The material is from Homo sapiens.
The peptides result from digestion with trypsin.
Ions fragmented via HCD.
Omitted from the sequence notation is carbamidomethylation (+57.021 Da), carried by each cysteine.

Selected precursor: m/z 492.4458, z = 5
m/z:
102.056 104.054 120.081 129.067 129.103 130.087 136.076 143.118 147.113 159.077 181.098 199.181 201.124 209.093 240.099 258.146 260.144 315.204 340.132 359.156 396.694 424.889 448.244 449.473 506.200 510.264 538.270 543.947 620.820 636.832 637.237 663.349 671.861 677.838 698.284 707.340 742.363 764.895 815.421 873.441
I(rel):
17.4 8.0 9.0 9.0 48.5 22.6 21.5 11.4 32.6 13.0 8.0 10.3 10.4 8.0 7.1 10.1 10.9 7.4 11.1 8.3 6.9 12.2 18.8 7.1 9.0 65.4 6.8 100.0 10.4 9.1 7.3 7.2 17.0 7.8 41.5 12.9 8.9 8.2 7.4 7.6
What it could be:
* EPMKDDITGEPLIRRSDDNEK - 60%
Ions assigned: {"y14+++": 543.947, "y13+++": 510.264, "y1-H2O": 129.103, "b6-H2O": 698.284, "y1": 147.113, "y1-NH3": 130.087, "y11+++": 448.244, "a1": 102.056, "y11++": 671.861, "TG internal": 159.077, "b3-H2O": 340.132, "MK internal": 260.144, "y2-H2O": 258.146, "KDD internal": 359.156, "y13++": 764.895, "immonium M": 104.054, "b2-H2O": 209.093, "y14++": 815.421, "y11-NH3++": 663.349}